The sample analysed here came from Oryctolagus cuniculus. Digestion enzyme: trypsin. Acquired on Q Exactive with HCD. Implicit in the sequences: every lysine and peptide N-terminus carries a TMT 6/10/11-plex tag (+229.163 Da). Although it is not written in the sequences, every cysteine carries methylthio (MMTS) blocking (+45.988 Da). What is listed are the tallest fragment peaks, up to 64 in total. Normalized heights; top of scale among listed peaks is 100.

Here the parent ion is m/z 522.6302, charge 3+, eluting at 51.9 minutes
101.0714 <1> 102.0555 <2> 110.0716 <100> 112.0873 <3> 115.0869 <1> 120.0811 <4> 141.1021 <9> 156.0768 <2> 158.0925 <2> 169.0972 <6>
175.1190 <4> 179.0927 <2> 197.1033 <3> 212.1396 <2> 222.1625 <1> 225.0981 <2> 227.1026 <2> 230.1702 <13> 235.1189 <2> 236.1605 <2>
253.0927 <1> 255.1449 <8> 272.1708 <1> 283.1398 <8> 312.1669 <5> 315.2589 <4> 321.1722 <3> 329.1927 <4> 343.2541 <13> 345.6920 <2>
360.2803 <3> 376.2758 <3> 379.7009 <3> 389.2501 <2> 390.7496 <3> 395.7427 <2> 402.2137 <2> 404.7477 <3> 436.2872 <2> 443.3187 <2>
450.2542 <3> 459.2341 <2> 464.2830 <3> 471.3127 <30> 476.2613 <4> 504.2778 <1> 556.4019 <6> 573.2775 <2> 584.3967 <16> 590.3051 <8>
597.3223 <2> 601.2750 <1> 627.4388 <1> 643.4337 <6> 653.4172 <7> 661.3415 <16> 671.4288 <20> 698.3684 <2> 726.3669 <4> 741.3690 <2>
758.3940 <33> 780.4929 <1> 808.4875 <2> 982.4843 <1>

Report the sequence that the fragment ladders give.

Precursor m/z = 522.6302, charge = 3+, neutral mass = 1564.869 Da.

Beginning at water plus a proton (19.018), read the y ions from the C-terminus:
y1 175.1190: +156.1012 = R
y2 272.1708: +97.0518 = P
y3 329.1927: +57.0219 = G
y4 476.2613: +147.0686 = F
y5 590.3051: +114.0438 = N
y6 661.3415: +71.0364 = A
y7 758.3940: +97.0525 = P
y9 982.4843: +224.0903 = a gap (could be H + S, in either order)
MH+ exceeds the last y ion by 583.39, corresponding to an unresolved gap

From the N-terminus, the b series, with one proton (1.007) as its origin:
b1 343.2541: +342.2468 = L/I with the terminal +229.16
b2 471.3127: +128.0586 = Q
b3 584.3967: +113.0840 = L/I
b4 671.4288: +87.0321 = S
b5 808.4875: +137.0587 = H

matched_peptide = LQLSHPANFGPR; calculated_mass = 1564.868 Da. These steps cannot tell L from I.

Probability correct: 99%
Peak labels:
110.0716: imm. H
758.3940: y7
471.3127: b2
671.4288: b4
661.3415: y6
584.3967: b3
343.2541: b1
230.1702: intact tag
141.1021: int PA-CO
590.3051: y5
255.1449: y2-NH3
283.1398: int PAN
653.4172: b4-H2O
643.4337: a4
169.0972: int PA
556.4019: a3
312.1669: y3-NH3
329.1927: y3
315.2589: a1
476.2613: y4
175.1190: y1
120.0811: imm. F
404.7477: b5^2+
197.1033: int SH-CO
112.0873: imm. R-NH3
379.7009: y7^2+
225.0981: int SH
573.2775: y5-NH3
158.0925: y1-NH3
459.2341: y4-NH3
235.1189: int HP
808.4875: b5
741.3690: y7-NH3
443.3187: a2
395.7427: b5-H2O^2+
101.0714: imm. Q
272.1708: y2
780.4929: a5
982.4843: y9